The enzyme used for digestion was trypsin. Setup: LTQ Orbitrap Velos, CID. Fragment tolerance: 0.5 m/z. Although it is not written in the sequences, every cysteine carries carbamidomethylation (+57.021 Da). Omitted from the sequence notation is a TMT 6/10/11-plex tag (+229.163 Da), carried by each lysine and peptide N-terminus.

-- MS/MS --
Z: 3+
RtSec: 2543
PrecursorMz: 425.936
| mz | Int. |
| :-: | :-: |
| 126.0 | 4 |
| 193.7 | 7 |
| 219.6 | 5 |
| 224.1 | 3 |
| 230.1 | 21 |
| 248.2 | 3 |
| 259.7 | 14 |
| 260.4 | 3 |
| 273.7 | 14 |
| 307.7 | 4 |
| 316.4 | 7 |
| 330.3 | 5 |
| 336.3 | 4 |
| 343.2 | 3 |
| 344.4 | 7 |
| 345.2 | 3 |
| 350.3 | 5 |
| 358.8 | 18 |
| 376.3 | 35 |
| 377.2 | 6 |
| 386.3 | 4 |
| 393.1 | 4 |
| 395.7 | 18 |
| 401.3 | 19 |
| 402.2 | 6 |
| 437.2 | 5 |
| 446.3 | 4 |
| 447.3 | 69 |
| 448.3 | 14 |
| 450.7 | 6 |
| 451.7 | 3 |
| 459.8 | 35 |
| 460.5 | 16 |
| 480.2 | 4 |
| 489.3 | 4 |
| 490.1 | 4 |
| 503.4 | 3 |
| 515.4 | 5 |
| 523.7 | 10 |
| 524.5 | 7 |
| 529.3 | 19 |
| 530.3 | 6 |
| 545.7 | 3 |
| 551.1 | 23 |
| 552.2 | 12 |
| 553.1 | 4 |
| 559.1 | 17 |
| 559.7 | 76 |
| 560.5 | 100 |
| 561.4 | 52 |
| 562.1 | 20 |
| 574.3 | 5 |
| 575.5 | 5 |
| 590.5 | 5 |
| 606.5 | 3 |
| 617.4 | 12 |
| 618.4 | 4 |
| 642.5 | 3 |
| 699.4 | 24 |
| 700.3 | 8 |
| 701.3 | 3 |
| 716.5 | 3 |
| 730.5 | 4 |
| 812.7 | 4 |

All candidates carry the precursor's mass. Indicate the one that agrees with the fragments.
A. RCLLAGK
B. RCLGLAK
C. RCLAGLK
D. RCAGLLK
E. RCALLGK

Pick B, RCLGLAK. Matched b and y ions: 8 for A, 13 for B, 9 for C, 9 for D and 8 for E.

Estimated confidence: high, 99%
Fragment assignments: 376.3 (y1), 447.3 (y2), 560.5 (y3), 617.4 (y4), 730.5 (y5), 386.3 (b1), 273.7 (b2++), 716.5 (b4), 358.8 (b4++), 450.7 (b6++), 529.3 (b2-NH3), 699.4 (b4-NH3), 377.2 (y1 M+1), 448.3 (y2 M+1), 530.3 (b2-NH3 M+1), 618.4 (y4 M+1), 700.3 (b4-NH3 M+1)